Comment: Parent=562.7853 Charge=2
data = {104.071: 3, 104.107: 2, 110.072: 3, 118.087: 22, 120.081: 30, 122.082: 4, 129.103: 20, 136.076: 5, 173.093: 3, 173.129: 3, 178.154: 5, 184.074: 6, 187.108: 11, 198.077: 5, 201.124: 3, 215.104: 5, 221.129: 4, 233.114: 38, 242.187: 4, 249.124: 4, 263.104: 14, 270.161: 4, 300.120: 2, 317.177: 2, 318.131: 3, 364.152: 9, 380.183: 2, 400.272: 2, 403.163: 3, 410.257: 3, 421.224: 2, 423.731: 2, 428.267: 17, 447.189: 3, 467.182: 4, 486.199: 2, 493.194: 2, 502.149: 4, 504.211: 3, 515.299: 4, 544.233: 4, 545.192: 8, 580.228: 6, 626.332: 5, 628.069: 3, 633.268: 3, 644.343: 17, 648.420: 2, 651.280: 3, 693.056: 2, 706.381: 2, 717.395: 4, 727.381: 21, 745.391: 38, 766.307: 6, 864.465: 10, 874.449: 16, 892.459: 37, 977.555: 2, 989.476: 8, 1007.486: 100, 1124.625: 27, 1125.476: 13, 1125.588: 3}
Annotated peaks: y1 (118.087); y2 (233.114); y3 (380.183); b2 (242.187); b3 (428.267); b4 (515.299); b5 (644.343); b6 (745.391); b7 (892.459); b8 (1007.486); y2-H2O (215.104); b3-H2O (410.257); b5-H2O (626.332); b6-H2O (727.381); b7-H2O (874.449); b8-H2O (989.476); a3 (400.272); a6 (717.395); a7 (864.465); internal TF-CO (221.129); internal TF (249.124); internal FD (263.104); internal SET-H2O (300.120); internal SET (318.131); internal TFD (364.152); internal WSE (403.163); internal ETFD (493.194); internal WSET (504.211); F immonium (120.081)
Proposed peptide: KLWSETFDV, 99%
Molecular formula: C53H77N11O16 | Error: +1.0 ppm | Bonds covered: 7 of 8 | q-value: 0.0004 | From protein: Rho guanine nucleotide exchange factor 3 (ARHGEF3, Q9NR81) | Residues: 102-110 | Protein's organism: Homo sapiens

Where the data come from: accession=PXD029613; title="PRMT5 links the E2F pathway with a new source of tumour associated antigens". In terms of species, the sample is from Homo sapiens. The sample: strain: HCT116; material: colon cancer cells. Was there a digestion step? No, the peptides were measured without protease treatment. Mass spectrometer: Orbitrap Fusion Lumos.